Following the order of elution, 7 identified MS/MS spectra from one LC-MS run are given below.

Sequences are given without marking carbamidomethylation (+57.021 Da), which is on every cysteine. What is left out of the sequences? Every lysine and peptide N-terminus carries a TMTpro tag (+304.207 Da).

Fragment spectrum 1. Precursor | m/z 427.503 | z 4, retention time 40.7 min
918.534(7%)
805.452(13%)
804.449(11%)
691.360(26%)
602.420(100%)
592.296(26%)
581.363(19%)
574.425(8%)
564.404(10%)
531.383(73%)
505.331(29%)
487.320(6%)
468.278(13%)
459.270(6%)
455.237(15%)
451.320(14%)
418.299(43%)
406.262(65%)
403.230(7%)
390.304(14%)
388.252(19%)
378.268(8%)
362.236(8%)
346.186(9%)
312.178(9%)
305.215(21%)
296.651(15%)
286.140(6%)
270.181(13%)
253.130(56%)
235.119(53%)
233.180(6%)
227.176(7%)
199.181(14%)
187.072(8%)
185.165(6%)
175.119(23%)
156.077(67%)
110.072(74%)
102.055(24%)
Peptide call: TVEGVLIVHE[+14.0157]HR
Conf.: 0.90
Explained intensity: 41%
Cleavages seen: 9 of 11
Protein match: Cleavage and polyadenylation specificity factor subunit 5 (NUDT21, O43809)
Order taken from the database: E3-V5
Peak annotations:
  102.055 immonium E
  110.072 immonium H
  175.119 y1
  270.181 internal-GVL
  286.140 internal-VEG
  296.651 y4++
  305.215 tag ion
  312.178 y2
  346.186 y5++
  378.268 a1
  406.262 b1
  455.237 y3
  459.270 y7++
  487.320 b2-H2O
  505.331 b2
  592.296 y4
  691.360 y5
  804.449 y6

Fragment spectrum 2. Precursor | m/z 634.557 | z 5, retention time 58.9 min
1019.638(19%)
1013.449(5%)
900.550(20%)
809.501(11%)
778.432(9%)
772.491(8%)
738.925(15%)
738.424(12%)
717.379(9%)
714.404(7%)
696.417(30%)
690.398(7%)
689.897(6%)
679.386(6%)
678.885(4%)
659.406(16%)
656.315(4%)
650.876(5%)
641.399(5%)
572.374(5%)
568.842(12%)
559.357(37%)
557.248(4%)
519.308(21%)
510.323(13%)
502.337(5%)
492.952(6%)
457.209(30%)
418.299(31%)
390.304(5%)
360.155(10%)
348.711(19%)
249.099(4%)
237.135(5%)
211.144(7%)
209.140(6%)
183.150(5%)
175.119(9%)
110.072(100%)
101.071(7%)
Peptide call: LPGSIQHVYGAQHPPFDPLLHGTLLR with an M+1 precursor
Conf.: 0.99
Explained intensity: 93%
Cleavages seen: 18 of 25
Protein match: TBC1 domain family member 22A (TBC1D22A, Q8WUA7)
Order taken from the database: P2-G3, Y9-G10, P15-D17, P18-L19, T23-L25
Peak annotations:
  101.071 immonium Q
  110.072 immonium H
  175.119 y1
  183.150 internal-PL-CO
  209.140 internal-HV-CO
  211.144 internal-PL
  237.135 internal-HV
  348.711 y6++
  360.155 internal-PFD
  390.304 a1
  418.299 b1
  457.209 internal-PPFD
  502.337 y4
  510.323 y9++
  519.308 b7++
  559.357 y5
  568.842 b8++
  572.374 b3
  641.399 b4-H2O
  659.406 b4
  678.885 b10++
  679.386 y6-NH3
  689.897 y12++
  690.398 y12++ iso1
  696.417 y6
  714.404 b11++
  738.424 y13++
  738.925 y13++ iso1
  772.491 b5
  778.432 b12++
  809.501 y7
  900.550 b6
  1019.638 y9

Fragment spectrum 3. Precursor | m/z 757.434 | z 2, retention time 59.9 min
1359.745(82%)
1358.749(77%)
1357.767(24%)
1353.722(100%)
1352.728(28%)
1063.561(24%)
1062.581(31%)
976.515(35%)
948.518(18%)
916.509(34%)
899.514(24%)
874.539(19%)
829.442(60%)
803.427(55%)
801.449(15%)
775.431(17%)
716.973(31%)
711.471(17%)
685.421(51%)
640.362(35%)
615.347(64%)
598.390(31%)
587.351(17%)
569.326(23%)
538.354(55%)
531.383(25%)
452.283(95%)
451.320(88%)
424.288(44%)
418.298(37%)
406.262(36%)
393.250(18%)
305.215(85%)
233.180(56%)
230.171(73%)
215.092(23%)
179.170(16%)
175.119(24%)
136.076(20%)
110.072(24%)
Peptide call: FYE[+14.0157]AFSK
Conf.: 0.85
Explained intensity: 43%
Cleavages seen: 5 of 6
Protein match: Heat shock protein HSP 90-beta (HSP90AB1, P08238)
Order taken from the database: E3-A4
Peak annotations:
  136.076 immonium Y
  305.215 tag ion
  424.288 a1
  451.320 y1
  452.283 b1
  538.354 y2
  587.351 a2
  615.347 b2
  685.421 y3
  801.449 a4
  829.442 b4
  899.514 y5
  948.518 a5
  976.515 b5
  1062.581 y6

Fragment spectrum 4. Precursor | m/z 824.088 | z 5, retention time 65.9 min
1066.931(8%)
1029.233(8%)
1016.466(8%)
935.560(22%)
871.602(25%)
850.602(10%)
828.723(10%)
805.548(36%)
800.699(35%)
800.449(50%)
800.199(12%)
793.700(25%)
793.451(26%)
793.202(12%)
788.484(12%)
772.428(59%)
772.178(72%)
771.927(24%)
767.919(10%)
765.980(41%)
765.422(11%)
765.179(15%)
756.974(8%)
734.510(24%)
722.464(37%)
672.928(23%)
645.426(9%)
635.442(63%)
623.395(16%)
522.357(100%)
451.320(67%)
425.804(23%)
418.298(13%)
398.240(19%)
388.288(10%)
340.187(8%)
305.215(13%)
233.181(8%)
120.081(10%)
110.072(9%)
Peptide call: LKPPSNVVSPLEQALSQHGAHGNNLIAVLAK with an M+1 precursor
Conf.: 0.85
Explained intensity: 50%
Cleavages seen: 11 of 30
Protein match: Nucleoporin NUP188 (NUP188, Q5SRE5)
Order taken from the database: P3-N6, P10-I26
Peak annotations:
  110.072 immonium H
  305.215 tag ion
  340.187 internal-PLE
  418.298 b1
  425.804 b2++
  451.320 y1
  522.357 y2
  623.395 b6++
  635.442 y3
  672.928 b7++
  722.464 b8++
  734.510 y4
  756.974 b9-H2O++
  765.980 b9++
  805.548 y5
  850.602 b2

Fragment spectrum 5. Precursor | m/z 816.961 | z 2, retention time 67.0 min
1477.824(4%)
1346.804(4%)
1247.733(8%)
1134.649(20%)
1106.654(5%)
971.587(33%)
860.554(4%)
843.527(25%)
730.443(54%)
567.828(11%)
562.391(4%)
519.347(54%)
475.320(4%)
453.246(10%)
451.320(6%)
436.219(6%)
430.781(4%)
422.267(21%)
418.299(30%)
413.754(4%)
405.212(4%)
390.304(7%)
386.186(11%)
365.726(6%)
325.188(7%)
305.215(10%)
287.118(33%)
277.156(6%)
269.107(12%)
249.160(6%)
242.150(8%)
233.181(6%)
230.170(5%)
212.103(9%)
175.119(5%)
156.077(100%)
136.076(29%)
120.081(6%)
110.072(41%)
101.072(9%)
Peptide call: LTPNLQYIVMH
Conf.: 0.99
Explained intensity: 85%
Cleavages seen: 9 of 10
Protein match: Rab proteins geranylgeranyltransferase component A 1 (CHM, P24386)
Peptide ends: one end was not made by the enzyme
Order taken from the database: P3-N4
Peak annotations:
  101.072 immonium Q
  110.072 immonium H
  136.076 immonium Y
  156.077 y1
  212.103 internal-PN
  242.150 internal-LQ
  249.160 internal-YI-CO
  269.107 y2-H2O
  277.156 internal-YI
  287.118 y2
  305.215 tag ion
  325.188 internal-PNL
  386.186 y3
  390.304 a1
  405.212 internal-LQY
  418.299 b1
  453.246 internal-PNLQ
  519.347 b2
  730.443 b4
  843.527 b5
  971.587 b6
  1106.654 a7
  1134.649 b7
  1247.733 b8
  1346.804 b9

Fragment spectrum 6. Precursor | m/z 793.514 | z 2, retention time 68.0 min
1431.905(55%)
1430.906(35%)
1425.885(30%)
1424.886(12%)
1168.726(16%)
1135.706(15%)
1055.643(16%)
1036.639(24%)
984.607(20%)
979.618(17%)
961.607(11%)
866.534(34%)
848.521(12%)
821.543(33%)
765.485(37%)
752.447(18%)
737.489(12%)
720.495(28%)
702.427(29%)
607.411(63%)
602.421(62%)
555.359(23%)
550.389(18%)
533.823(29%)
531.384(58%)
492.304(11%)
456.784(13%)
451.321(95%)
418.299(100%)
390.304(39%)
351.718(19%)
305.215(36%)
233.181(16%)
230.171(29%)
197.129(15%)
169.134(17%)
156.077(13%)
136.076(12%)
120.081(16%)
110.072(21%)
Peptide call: LLAYTLGVK
Conf.: 0.99
Explained intensity: 65%
Cleavages seen: 8 of 8
Peptide ends: one end was not made by the enzyme
Order taken from the database: none
Peak annotations:
  136.076 immonium Y
  305.215 tag ion
  390.304 a1
  418.299 b1
  451.321 y1
  531.384 b2
  550.389 y2
  602.421 b3
  607.411 y3
  720.495 y4
  737.489 a4
  765.485 b4
  821.543 y5
  848.521 b5-H2O
  866.534 b5
  961.607 b6-H2O
  979.618 b6
  984.607 y6
  1036.639 b7
  1055.643 y7
  1135.706 b8
  1168.726 y8

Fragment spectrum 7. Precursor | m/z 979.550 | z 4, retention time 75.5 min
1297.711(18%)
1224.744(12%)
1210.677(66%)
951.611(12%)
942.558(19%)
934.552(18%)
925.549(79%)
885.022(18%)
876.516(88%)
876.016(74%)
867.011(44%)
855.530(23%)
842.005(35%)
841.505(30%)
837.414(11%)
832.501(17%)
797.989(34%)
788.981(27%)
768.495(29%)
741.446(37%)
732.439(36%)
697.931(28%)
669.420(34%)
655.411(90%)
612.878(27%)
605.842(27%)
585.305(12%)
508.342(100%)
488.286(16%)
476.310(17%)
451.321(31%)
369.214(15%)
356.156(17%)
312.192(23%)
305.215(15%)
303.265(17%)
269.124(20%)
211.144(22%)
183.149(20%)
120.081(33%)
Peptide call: KVDSSVLGSLSSVPLTGFSFSPGNSSLFGK with an M+1 precursor
Conf.: 0.99
Explained intensity: 86%
Cleavages seen: 17 of 29
Protein match: Nuclear pore complex protein Nup50 (NUP50, Q9UKX7)
Order taken from the database: K1-D3, S4-V6, P14-F20, P22-N24
Peak annotations:
  120.081 immonium F
  183.149 internal-PL-CO
  211.144 internal-PL
  269.124 internal-PGN
  305.215 tag ion
  312.192 internal-PLT
  356.156 internal-SPGN
  369.214 internal-PLTG
  451.321 y1
  476.310 b3++
  508.342 y2
  605.842 y9++
  612.878 b6++
  655.411 y3
  669.420 b7++
  697.931 b8++
  732.439 b9-H2O++
  741.446 b9++
  768.495 y4
  788.981 b10-H2O++
  797.989 b10++
  832.501 b11-H2O++
  841.505 b11++
  842.005 b11++ iso1
  855.530 y5
  876.016 b12-H2O++
  876.516 b12-H2O++ iso1
  885.022 b12++
  934.552 b13++
  942.558 y6
  951.611 b3
  1210.677 y9
  1224.744 b6
  1297.711 y10

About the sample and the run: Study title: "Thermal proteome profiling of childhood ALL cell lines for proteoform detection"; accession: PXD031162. Material from Homo sapiens was analysed. Sample details: material: cells; health: childhood B cell precursor acute lymphoblastic leukemia; extract: soluble protein after heat treatment; fraction: 55. Peptides were generated by digestion with trypsin. Measured on Q Exactive HF (HCD).